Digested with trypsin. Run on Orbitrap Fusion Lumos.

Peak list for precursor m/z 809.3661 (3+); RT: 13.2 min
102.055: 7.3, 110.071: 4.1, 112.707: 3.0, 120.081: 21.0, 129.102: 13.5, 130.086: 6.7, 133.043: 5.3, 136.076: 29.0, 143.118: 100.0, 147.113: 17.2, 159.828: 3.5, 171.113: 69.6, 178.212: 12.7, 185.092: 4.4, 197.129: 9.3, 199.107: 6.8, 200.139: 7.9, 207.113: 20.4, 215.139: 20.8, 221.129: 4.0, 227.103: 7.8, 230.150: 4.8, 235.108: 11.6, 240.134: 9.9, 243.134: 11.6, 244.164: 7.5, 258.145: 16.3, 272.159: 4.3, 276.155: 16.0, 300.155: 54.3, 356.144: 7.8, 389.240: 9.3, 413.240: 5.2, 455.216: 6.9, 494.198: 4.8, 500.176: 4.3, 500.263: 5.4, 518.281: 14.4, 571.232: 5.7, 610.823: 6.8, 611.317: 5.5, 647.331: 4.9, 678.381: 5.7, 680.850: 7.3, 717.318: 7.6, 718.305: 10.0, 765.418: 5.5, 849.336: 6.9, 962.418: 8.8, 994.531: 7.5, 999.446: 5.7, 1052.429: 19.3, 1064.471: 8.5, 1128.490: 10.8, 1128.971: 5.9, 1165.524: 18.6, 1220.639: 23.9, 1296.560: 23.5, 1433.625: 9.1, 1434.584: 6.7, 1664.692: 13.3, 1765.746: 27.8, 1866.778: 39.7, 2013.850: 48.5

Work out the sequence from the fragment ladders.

The precursor ion at m/z 809.3661 carries charge 3+, so its neutral mass is 2425.076 Da.

The y ladder begins at 19.018 (water plus a proton) and is read from the C-terminus:
y1 147.113: +128.095 = K
y2 276.155: +129.042 = E
y3 389.240: +113.085 = L/I
y4 518.281: +129.041 = E
y5 647.331: +129.050 = E
y? 1052.429: +405.098 = a stretch of undetermined residues
y? 1165.524: +113.095 = L/I
y? 1296.560: +131.036 = M
y? 1433.625: +137.065 = H
y? 1664.692: +231.067 = a gap that may be A + C(+57.02) (this step gives no order)
y? 1765.746: +101.054 = T
y? 1866.778: +101.032 = T
y? 2013.850: +147.072 = F
The gap from the last y ion to the whole peptide (MH+) is 412.23, which corresponds to a stretch of undetermined residues

b series read N-terminus first; origin at a proton (1.007):
b2 171.113: +170.106 = a gap that may be A + V, or G + L/I (this step gives no order)
b3 300.155: +129.042 = E
b4 413.240: +113.085 = L/I

The steps fix {170.106}ELFTT{231.067}HML{405.098}EELEK, where a mass stands for residues that they leave open. L = Leu or Ile.

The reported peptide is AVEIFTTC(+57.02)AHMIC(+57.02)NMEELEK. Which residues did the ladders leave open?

- AV: calculated 170.106, observed 170.106
- C(+57.02)A: calculated 231.068, observed 231.067
- C(+57.02)NM: calculated 405.114, observed 405.098
Its calculated mass is 2425.079 Da, and the precursor gives 2425.076.

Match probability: 0.99
Explained peaks:
m/z 102.055: imm(E)
m/z 110.071: imm(H)
m/z 120.081: imm(F)
m/z 129.102: y1-H2O
m/z 130.086: y1-NH3
m/z 133.043: imm(C(cam))
m/z 143.118: a2
m/z 147.113: y1
m/z 171.113: b2
m/z 215.139: int. EI-CO
m/z 243.134: int. EI
m/z 258.145: y2-H2O
m/z 272.159: a3
m/z 276.155: y2
m/z 300.155: b3
m/z 389.240: y3
m/z 413.240: b4
m/z 500.176: int. C(+57.02)AHM
m/z 500.263: y4-H2O
m/z 518.281: y4
m/z 647.331: y5
m/z 717.318: y11 2+
m/z 1052.429: y8
m/z 1128.490: y18 2+
m/z 1165.524: y9
m/z 1296.560: y10
m/z 1433.625: y11
m/z 1664.692: y13
m/z 1765.746: y14
m/z 1866.778: y15
m/z 2013.850: y16